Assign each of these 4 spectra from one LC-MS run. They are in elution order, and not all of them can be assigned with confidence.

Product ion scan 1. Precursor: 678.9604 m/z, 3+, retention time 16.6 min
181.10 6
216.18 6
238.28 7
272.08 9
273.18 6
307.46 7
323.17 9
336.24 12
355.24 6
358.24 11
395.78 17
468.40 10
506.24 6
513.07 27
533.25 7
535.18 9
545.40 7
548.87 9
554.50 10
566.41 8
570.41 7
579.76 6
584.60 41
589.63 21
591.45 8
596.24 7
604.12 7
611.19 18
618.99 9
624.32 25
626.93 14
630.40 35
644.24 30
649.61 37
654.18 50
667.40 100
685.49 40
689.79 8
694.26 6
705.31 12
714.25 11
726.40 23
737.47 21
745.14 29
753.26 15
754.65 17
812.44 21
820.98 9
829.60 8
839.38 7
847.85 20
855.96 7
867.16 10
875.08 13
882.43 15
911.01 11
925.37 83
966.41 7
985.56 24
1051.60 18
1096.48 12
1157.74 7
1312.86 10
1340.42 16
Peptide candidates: no peptide assigned

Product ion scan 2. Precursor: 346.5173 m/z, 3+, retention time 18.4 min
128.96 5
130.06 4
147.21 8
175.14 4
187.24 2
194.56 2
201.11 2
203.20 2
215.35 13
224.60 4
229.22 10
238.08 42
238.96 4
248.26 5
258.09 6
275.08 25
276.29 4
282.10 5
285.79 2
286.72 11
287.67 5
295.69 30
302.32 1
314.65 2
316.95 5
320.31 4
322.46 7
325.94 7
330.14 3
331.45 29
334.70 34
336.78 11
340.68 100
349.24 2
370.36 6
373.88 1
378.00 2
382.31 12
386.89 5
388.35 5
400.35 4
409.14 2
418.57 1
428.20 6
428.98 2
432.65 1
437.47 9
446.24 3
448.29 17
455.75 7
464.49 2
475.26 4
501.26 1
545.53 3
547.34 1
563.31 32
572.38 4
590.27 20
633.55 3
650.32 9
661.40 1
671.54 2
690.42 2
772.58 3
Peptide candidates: {"HHLSDVTTK": "99%"}
Formula: C44H72N14O15
Mass error: -0.1 ppm
Matched intensity: 63%
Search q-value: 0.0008
Order not fixed by the main ion series: none
Peak assignments: 147.21 [y(1)] | 175.14 [y(3)++] | 224.60 [y(4)++] | 229.22 [b(4)-H2O++] | 238.08 [b(4)++] | 248.26 [y(2)] | 275.08 [b(2)] | 282.10 [y(5)++] | 286.72 [b(5)-H2O++] | 295.69 [b(5)++] | 340.68 [precursor-H2O+++] | 349.24 [y(3)] | 382.31 [y(7)++] | 388.35 [b(3)] | 437.47 [b(8)-H2O++] | 446.24 [b(8)++] | 448.29 [y(4)] | 475.26 [b(4)] | 563.31 [y(5)] | 590.27 [b(5)] | 650.32 [y(6)]

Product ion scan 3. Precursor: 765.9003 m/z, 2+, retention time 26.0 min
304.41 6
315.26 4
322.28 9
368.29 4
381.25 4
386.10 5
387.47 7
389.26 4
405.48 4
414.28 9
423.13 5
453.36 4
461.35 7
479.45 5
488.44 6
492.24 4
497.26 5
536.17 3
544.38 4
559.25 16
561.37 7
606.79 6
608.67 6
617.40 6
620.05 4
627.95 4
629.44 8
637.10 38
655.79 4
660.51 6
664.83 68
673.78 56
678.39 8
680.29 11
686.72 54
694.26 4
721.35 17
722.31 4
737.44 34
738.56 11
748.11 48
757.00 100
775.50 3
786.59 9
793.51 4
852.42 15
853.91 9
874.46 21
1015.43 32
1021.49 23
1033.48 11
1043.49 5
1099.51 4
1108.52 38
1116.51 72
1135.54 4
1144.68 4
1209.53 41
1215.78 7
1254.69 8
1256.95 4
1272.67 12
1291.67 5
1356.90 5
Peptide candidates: {"ALHTSFEQETLVR": "99%"}
Formula: C67H107N19O22
Mass error: +1.5 ppm
Matched intensity: 42%
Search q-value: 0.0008
Order not fixed by the main ion series: A1-L2, E7-Q8, T10-R13
Peak assignments: 322.28 [b(3)] | 423.13 [b(4)] | 488.44 [y(4)] | 492.24 [b(5)-H2O] | 617.40 [y(5)] | 664.83 [y(11)-H2O++] | 673.78 [y(11)++] | 721.35 [y(12)-H2O++] | 757.00 [precursor-H2O++] | 874.46 [y(7)] | 1021.49 [y(8)] | 1043.49 [b(9)] | 1108.52 [y(9)] | 1209.53 [y(10)]

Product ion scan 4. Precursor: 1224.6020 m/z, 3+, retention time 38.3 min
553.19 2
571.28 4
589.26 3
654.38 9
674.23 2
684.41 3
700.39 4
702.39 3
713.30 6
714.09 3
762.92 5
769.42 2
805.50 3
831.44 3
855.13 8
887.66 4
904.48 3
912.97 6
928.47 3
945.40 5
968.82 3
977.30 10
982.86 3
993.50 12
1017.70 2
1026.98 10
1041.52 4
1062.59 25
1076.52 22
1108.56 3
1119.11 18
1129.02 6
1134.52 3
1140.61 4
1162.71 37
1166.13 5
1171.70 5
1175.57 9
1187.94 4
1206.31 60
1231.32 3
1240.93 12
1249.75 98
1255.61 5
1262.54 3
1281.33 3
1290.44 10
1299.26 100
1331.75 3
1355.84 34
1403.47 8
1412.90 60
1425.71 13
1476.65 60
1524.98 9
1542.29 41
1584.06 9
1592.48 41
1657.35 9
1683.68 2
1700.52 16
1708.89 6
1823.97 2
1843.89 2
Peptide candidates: {"SAISETMENLVSSSLAVEDALVGLFDHSDHTLQR": "99%"}
Formula: C156H251N43O57S
Mass error: +1.6 ppm
Matched intensity: 36%
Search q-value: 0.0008
Order not fixed by the main ion series: S1-S4, E8-L10, S13-A16, A20-L21, G23-L24, H27-S28, H30-R34
Peak assignments: 571.28 [b(6)-H2O] | 589.26 [b(6)] | 654.38 [y(5)] | 713.30 [y(12)++] | 762.92 [y(13)++] | 769.42 [y(6)] | 831.44 [b(8)-H2O] | 855.13 [y(15)++] | 945.40 [b(9)-H2O] | 977.30 [y(17)++] | 993.50 [y(8)] | 1026.98 [y(18)++] | 1076.52 [b(10)] | 1108.56 [y(9)] | 1175.57 [b(11)] | 1255.61 [y(10)] | 1262.54 [b(12)] | 1403.47 [y(26)-H2O++] | 1425.71 [y(12)] | 1476.65 [y(27)++] | 1542.29 [y(28)++] | 1584.06 [y(29)-H2O++] | 1592.48 [y(29)++] | 1657.35 [y(30)++] | 1708.89 [y(15)] | 1823.97 [y(16)]

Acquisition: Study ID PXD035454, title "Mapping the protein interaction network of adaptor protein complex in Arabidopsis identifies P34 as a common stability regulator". The biological material was derived from Arabidopsis thaliana. Sample conditions: material: cell suspension culture. enzyme=trypsin. Fragment tolerance: 0.5 m/z.